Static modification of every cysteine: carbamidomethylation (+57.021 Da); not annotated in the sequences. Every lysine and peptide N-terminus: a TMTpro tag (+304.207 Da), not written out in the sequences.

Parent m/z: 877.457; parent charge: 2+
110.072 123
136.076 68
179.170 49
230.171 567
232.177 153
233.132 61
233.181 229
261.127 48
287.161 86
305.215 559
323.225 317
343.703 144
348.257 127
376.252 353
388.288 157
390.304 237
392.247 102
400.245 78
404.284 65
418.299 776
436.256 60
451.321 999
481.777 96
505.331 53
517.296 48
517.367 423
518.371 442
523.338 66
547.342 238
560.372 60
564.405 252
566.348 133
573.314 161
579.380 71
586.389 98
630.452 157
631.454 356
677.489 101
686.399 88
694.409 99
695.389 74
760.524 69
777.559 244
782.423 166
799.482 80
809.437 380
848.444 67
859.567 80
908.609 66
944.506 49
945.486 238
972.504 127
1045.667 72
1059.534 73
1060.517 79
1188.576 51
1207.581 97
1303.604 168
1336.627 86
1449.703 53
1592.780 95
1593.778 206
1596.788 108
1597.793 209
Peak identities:
y1 +K	451.321
y2 +D	566.348
y3 +E	695.389
y4 +S	782.423
y5 +Y	945.486
y6 +D	1060.517
y7 +F	1207.581
y8 +E	1336.627
b1 +L	418.299
b2 +E	547.342
b3 +F	694.409
b4 +D	809.437
b5 +Y	972.504
b6 +S	1059.534
b7 +E	1188.576
b8 +D	1303.604
a1	390.304
a5	944.506
immonium Y	136.076
whole tag	305.215
Peptide: LEFDYSEDK
Confidence: strong, 90%
Mods: only the fixed ones | Calculated monoisotopic mass: 1752.9067 Da | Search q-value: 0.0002 | Protein: Transforming acidic coiled-coil-containing protein 2 (TACC2, O95359) | Measured neutral mass: 1752.899 Da | Stretches of unproven order: none

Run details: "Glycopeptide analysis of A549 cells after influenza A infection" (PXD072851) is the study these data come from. Conditions of this sample: organism: Homo sapiens; influenza A virus; strain: A549; material: cells; fraction: F14. Digestion protease: trypsin. How were the ions fragmented? By HCD.